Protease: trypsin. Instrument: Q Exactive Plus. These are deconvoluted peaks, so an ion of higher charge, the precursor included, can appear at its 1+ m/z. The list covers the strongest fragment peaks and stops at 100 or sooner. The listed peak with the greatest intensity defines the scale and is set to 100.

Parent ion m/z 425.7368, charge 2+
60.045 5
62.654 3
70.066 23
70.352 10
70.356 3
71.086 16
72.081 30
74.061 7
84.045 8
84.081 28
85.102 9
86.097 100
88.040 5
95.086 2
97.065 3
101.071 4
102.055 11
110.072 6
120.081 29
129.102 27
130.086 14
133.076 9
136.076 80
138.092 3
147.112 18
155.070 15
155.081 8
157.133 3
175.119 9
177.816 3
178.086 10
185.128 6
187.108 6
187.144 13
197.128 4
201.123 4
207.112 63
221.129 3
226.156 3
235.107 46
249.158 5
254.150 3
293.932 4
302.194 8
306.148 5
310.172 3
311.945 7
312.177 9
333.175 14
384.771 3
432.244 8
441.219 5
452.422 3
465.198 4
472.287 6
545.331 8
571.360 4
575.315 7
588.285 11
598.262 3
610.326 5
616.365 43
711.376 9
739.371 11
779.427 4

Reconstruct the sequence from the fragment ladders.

The precursor's neutral mass is 849.459 Da, given m/z 425.7368 and charge 2+.

y ions: C-terminus first, starting mass water plus a proton (19.018):
y1 147.112: +128.094 = K
y ion 333.175: +186.063 = possibly W, or A + D, or E + G (order not shown)
y ion 432.244: +99.069 = V
y ion 545.331: +113.087 = L/I
y ion 616.365: +71.034 = A
y ion 779.427: +163.062 = Y
Going from the last y ion to the whole peptide (MH+): 71.04 = A

b series, N-terminal residue first, counted from a proton (1.007):
b2 235.107: +234.100 = possibly A + Y, or F + S, or H + P (order not shown)
b3 306.148: +71.041 = A
b ion 575.315: +269.167 = possibly L/I + R (order not shown)
Gap between the last b ion and the whole peptide (MH+, less water): 257.14 = possibly E + K, or R + T (order not shown)

Given the precursor mass, the b ion at 575.315 and the y ion at 333.175 break bonds that are 57.02 apart: G
Given the precursor mass, the b ion at 575.315 and the y ion at 147.112 break bonds that are 129.05 apart: E

Matched to AYALVGEK, 849.460 Da calc. The ladders do not distinguish L from I.

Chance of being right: 0.99
Marked peaks: 72.08 [immonium V] | 84.05 [immonium E-H2O] | 84.08 [immonium K-NH3] | 86.10 [immonium L/I] | 102.06 [immonium E] | 129.10 [y1-H2O] | 130.09 [y1-NH3] | 136.08 [immonium Y] | 147.11 [y1] | 157.13 [int AL-CO] | 185.13 [int AL] | 207.11 [a2] | 235.11 [b2] | 306.15 [b3] | 333.18 [y3] | 432.24 [y4] | 545.33 [y5] | 575.32 [b6] | 616.37 [y6] | 779.43 [y7]